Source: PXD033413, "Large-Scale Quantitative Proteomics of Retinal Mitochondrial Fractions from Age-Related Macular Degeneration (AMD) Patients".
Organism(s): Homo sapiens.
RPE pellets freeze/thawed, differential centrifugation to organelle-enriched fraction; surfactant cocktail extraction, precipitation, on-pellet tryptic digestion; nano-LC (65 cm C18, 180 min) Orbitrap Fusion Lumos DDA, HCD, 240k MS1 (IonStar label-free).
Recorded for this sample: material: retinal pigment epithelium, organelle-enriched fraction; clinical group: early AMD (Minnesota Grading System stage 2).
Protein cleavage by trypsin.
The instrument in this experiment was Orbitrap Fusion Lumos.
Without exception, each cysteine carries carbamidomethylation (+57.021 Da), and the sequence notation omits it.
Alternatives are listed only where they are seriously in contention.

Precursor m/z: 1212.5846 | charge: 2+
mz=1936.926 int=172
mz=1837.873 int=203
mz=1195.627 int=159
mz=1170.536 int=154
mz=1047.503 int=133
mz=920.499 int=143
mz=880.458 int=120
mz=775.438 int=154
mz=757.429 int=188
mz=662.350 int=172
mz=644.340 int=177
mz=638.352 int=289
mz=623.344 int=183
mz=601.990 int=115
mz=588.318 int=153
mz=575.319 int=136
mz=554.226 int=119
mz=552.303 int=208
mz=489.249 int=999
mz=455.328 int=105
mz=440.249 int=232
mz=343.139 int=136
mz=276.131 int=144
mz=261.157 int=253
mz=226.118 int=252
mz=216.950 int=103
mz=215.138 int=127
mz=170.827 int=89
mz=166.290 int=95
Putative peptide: FQYDIVGHSGDGYNIGLVPMNK
Match confidence: fairly high
PTMs: none; Elemental formula: C109H162N28O33S; Explained intensity: 33%; Cleavages seen: 6 of 21; Taxon: Homo sapiens
Labelled peaks:
* 261.157 = y2
* 276.131 = b2
* 489.249 = y4
* 554.226 = b4
* 588.318 = y5
* 1047.503 = b9